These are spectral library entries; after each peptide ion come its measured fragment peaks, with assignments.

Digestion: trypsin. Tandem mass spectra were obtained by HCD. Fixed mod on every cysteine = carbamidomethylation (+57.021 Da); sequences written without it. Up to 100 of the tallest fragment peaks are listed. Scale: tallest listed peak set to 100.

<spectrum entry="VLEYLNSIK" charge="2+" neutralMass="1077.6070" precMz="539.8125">
<peak_mz>979.542 977.491 974.507 913.503 866.463 862.476 849.426 848.453 806.446 798.473 761.379 749.388 747.349 737.420 731.382 729.373 720.381 693.354 685.390 676.332 643.341 607.278 602.351 590.258 589.262 584.347 574.362 565.302 560.277 497.241 478.230 473.310 461.274 455.229 453.225 444.243 431.742 406.199 347.231 343.162 331.088 329.092 322.140 315.165 312.159 306.160 304.130 297.158 294.182 293.113 284.168 277.155 274.123 265.119 261.159 260.198 249.124 246.127 244.096 243.135 233.166 229.120 228.134 226.084 221.128 218.150 217.082 215.140 213.160 207.113 202.083 201.124 200.140 199.181 197.129 189.088 187.146 186.088 185.165 185.093 183.113 180.103 175.120 175.088 173.129 171.077 169.061 159.092 155.119 147.127 147.113 145.098 143.117 136.076 133.043 130.086 130.066 129.102 129.066 120.081</peak_mz>
<ab>23 5 4 4 77 13 6 13 15 6 6 19 8 35 7 5 3 9 8 4 8 6 9 4 6 5 13 7 5 3 4 4 13 4 6 5 6 6 9 5 4 10 4 5 6 5 5 5 4 7 6 4 12 4 4 15 4 29 4 10 5 4 8 5 6 8 19 14 41 4 5 22 5 7 3 15 4 4 100 9 6 3 9 4 15 11 4 9 5 4 40 4 7 51 14 26 4 31 8 36</ab>
<ion>"y8+" "" "" "" "y7+" "" "y7-NH3+" "y7-H2O+" "" "" "" "" "" "y6+" "" "" "y6-NH3+" "" "" "" "" "" "" "" "" "" "y5+" "" "" "" "internal-YLNS" "" "y4+" "" "" "y4-NH3+" "" "internal-LEY" "y3+" "" "" "" "" "internal-LNS" "" "" "" "internal-LNS-H2O" "" "internal-EY" "" "internal-YL" "" "internal-EY-CO" "" "y2+" "" "" "" "internal-LE" "" "" "internal-LN" "" "" "" "" "internal-LE-CO" "b2+" "" "internal-NS" "internal-SI" "internal-LN-CO" "" "" "" "" "" "a2+" "" "internal-SI-H2O" "" "" "" "internal-SI-CO" "" "" "" "" "" "y1+" "" "" "imm Y" "" "y1-NH3+" "" "y1-H2O+" "" ""</ion>
</spectrum>
Confidence: 0.99

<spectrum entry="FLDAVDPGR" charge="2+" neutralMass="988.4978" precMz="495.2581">
<peak_mz>843.409 842.438 807.434 778.399 775.415 747.389 746.402 729.354 712.339 711.354 680.337 614.326 565.313 543.291 473.313 452.220 444.221 426.167 391.202 376.186 359.263 329.194 312.167 305.637 300.153 287.139 283.145 277.160 275.381 266.845 261.160 252.109 246.182 243.109 233.195 233.165 229.118 216.099 215.141 201.124 200.141 197.129 192.157 187.109 185.166 175.119 173.129 159.092 159.076 147.113 143.118 136.076 130.087 129.102 120.081 120.073 110.071</peak_mz>
<ab>8 5 1 1 1 2 2 40 2 2 18 13 7 5 1 3 6 2 1 9 1 86 6 1 2 1 10 1 1 1 9 2 2 2 2 49 4 1 4 5 1 5 1 2 4 10 5 3 2 10 3 33 5 10 100 2 11</ab>
<ion>"" "y8+" "" "" "" "" "" "y7+" "" "" "" "y6+" "" "y5+" "" "" "y4+" "" "" "b3+" "" "y3+" "y3-NH3+" "" "internal-LDA" "" "" "" "" "" "b2+" "" "" "" "" "a2+" "internal-LD" "" "" "internal-LD-CO" "" "" "" "" "" "y1+" "" "" "" "" "" "" "" "" "imm F" "" ""</ion>
</spectrum>
Confidence: 0.99

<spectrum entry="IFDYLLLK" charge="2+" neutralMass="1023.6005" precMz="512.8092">
<peak_mz>921.481 911.511 910.513 796.460 777.431 764.456 683.377 652.306 649.432 627.386 625.299 585.223 539.255 536.312 518.302 509.274 505.265 496.241 461.244 426.168 424.189 407.266 392.185 390.203 386.171 376.189 373.281 343.163 326.134 309.109 298.138 288.203 281.114 280.129 279.099 277.119 261.161 260.198 259.107 249.158 249.127 242.187 239.104 235.109 233.165 230.078 229.119 221.129 213.051 212.066 202.082 201.125 199.182 185.613 185.056 184.073 175.121 167.045 147.126 147.113 143.046 136.076 130.087 129.103 120.081 110.833 110.071</peak_mz>
<ab>13 43 5 35 12 14 93 5 9 6 5 7 8 28 10 10 7 8 9 10 34 35 22 17 9 6 8 15 6 7 6 8 15 9 13 40 16 36 5 5 10 5 18 5 47 59 7 14 6 6 27 14 5 5 19 27 7 6 6 53 4 25 24 46 100 4 9</ab>
<ion>"" "" "" "" "" "y6+" "" "" "y5+" "" "" "" "b4+" "" "" "" "internal-DYLL" "" "" "internal-FDY" "" "" "internal-DYL" "" "" "b3+" "y3+" "" "" "" "" "" "" "" "" "" "b2+" "y2+" "" "" "" "y2-H2O+" "" "" "a2+" "" "" "" "" "" "" "" "" "" "" "" "" "" "" "y1+" "" "imm Y" "y1-NH3+" "y1-H2O+" "imm F" "" ""</ion>
</spectrum>
Confidence: 0.99